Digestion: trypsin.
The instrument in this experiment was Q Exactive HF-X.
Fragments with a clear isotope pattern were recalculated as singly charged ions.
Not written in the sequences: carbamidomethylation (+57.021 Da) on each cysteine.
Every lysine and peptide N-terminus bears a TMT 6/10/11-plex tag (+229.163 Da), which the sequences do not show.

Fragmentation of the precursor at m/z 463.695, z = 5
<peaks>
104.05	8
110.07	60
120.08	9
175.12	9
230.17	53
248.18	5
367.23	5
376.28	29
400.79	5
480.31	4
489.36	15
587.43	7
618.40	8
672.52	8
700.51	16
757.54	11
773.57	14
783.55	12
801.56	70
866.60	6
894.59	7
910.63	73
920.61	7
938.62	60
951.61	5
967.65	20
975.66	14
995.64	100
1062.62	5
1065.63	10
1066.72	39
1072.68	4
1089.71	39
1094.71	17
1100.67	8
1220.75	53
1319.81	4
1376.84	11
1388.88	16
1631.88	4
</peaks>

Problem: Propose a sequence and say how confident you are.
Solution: KLTHGVMNKELK - near certain

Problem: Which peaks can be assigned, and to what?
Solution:
  995.64 b5
  910.63 a4
  801.56 b3
  110.07 immonium H
  938.62 b4
  1220.75 y6
  230.17 intact tag
  1089.71 y5
  1066.72 a6
  376.28 y1
  967.65 a5
  1094.71 b6
  700.51 b2
  489.36 y2
  773.57 a3
  975.66 y4
  783.55 b3-18
  1376.84 y8
  618.40 y3
  672.52 a2
  104.05 immonium M
  587.43 b1
  920.61 b4-18
  1072.68 y5-17
  1319.81 y7